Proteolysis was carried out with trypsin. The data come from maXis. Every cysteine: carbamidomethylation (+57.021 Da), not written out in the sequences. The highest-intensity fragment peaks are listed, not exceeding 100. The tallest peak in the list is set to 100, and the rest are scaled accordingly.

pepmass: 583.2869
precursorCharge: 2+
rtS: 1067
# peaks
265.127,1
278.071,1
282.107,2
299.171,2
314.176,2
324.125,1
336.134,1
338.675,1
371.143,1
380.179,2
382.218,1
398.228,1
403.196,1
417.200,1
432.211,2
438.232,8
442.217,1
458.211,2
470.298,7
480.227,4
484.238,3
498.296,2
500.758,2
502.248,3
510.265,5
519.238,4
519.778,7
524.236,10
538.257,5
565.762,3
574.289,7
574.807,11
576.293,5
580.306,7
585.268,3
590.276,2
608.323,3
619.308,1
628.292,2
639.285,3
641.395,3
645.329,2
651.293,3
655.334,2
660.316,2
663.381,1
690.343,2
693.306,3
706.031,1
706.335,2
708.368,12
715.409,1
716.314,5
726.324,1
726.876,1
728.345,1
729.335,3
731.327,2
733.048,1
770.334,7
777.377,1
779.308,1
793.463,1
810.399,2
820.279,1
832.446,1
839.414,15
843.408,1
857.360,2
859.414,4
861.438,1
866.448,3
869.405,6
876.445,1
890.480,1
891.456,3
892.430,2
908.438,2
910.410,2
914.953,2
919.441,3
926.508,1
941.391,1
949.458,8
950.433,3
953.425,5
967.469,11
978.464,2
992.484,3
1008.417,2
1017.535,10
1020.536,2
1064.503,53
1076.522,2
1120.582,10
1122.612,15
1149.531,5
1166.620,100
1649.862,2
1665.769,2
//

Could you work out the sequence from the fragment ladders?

The precursor, m/z 583.2869 with charge state 2+, has neutral mass 1164.559 Da.

In the y series, reading runs from the C-terminus and begins at water plus a proton (19.018):
y? 438.232: +419.214 = a gap that this step does not resolve
y? 580.306: +142.074 = tentatively A + A
y? 708.368: +128.062 = Q
y? 839.414: +131.046 = M
y? 967.469: +128.055 = Q
y? 1064.503: +97.034 = P
Between the last y ion and the whole peptide (MH+): 101.06 = T

b series, N-terminal residue first, counted from a proton (1.007):
b? 458.211: +457.204 = a gap that this step does not resolve
b? 728.345: +270.134 = a gap consistent with N + R
Whole peptide (MH+, less water) minus the last b ion: 419.21 = a gap that this step does not resolve

These steps get as far as TPQMQ{142.074}{419.214}, leaving the gaps open.

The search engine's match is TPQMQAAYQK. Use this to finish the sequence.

- AA: calculated 142.074, observed 142.074
- YQK: calculated 419.217, observed 419.214
Calculated mass 1164.560 Da; observed 1164.559 Da.

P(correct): 99%
Labelled peaks: 1064.503 -> y9 | 839.414 -> y7 | 708.368 -> y6 | 967.469 -> y8 | 438.232 -> y3 | 574.289 -> parent-H2O++ | 580.306 -> y5 | 639.285 -> b6-H2O | 950.433 -> y8-NH3 | 484.238 -> y8++ | 299.171 -> a3 | 458.211 -> b4 | 728.345 -> b7